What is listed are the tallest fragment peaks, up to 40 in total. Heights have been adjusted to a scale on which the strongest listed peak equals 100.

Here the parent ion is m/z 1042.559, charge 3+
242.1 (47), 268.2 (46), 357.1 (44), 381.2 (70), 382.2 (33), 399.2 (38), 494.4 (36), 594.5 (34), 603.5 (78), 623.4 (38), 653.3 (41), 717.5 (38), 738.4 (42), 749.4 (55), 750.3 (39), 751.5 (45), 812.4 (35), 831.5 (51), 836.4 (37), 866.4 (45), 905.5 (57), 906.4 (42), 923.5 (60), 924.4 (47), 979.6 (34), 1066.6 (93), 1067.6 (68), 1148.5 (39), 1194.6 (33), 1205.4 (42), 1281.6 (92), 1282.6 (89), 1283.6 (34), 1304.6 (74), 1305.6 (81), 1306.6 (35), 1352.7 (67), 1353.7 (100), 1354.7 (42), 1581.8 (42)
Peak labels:
268.2,y2
381.2,y3
494.4,y4
623.4,y5
751.5,y6
866.4,y7
979.6,y8
1066.6,y9
1194.6,y10
1281.6,y11
1352.7,y12
242.1,b2
749.4,b6
836.4,b7
1148.5,b10
1205.4,b11
603.5,b11²⁺
1304.6,b12
653.3,b12²⁺
923.5,b8 or b17²⁺
1067.6,y9+i
1282.6,y11+i
Interpretation: LQEQHLSSPQGVQLDIASQSLDQEILLK(+8), 99%
Modifications: a heavy SILAC label on K28 | Elemental formula: C129[13C]6H225N35[15N]2O47 | Intensity explained: 60% | Bond coverage: 17 of 27 | From protein: Bcl-2-like protein 13 (BCL2L13, Q9BXK5) | Location: 31-58 | Species: Homo sapiens | Precursor neutral mass: 3124.655 Da

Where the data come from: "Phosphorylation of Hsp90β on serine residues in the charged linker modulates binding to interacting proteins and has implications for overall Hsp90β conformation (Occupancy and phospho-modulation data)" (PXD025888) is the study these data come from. The sample is from Homo sapiens. Spectra were acquired on Orbitrap Fusion. Fragments were measured at unit resolution, so match them within 0.5 m/z.